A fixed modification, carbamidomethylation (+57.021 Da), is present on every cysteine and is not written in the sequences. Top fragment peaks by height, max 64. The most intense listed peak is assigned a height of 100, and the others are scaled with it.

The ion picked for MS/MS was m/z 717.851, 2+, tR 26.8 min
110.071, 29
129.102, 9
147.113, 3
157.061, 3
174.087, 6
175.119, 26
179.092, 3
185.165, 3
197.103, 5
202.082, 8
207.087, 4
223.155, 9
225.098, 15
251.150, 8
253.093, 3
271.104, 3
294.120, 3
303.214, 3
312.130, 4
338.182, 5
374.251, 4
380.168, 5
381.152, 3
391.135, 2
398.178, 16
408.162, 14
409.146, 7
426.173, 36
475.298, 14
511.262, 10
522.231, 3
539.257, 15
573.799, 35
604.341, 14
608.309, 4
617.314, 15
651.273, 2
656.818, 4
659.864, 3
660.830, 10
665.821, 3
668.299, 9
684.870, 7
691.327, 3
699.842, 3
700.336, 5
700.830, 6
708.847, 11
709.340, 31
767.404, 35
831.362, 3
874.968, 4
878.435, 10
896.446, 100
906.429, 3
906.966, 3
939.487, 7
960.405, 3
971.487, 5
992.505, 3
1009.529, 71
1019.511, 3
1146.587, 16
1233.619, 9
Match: NSSHIEYETAKR (confidence 99%)
Calculated mass: 1433.6899 Da
Share of listed intensity explained: 87%
Backbone bonds with an ion: 11 of 11
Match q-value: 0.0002
Source protein: Elongation factor Tu (tuf, A0A2A6EK37)
Protein's organism: Prevotella intermedia
Neutral mass: 1433.687 Da
Stretches of unproven order: none
Ion assignments:
ion	m/z
immonium H	110.071
a2	174.087
y1	175.119
internal SH-CO	197.103
b2	202.082
internal SH-H2O	207.087
internal HI-CO	223.155
internal SH	225.098
internal HI	251.150
b3-H2O	271.104
internal SSH-H2O	294.120
y2	303.214
internal SSH	312.130
internal SHI	338.182
y3	374.251
a4	398.178
b4-H2O	408.162
b4-NH3	409.146
b4	426.173
y4	475.298
a5	511.262
b5-NH3	522.231
b5	539.257
y9++	573.799
y5	604.341
y10-H2O++	608.309
y10++	617.314
b6-NH3	651.273
y11++	660.830
b6	668.299
precursor-H2O++	708.847
precursor-NH3++	709.340
y6	767.404
b7	831.362
y7-H2O	878.435
y7	896.446
b8	960.405
y8-NH3	992.505
y8	1009.529
y9	1146.587
y10	1233.619

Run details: This one is from Prevotella intermedia ATCC 25611 = DSM 20706. Conditions of this sample: strain: ATCC 25611; medium: brain-heart infusion and tryptic soy broth with hemin, vitamin K and cysteine; time: 24 h growth. Proteolysis was carried out with trypsin. Measured on Orbitrap Fusion Lumos.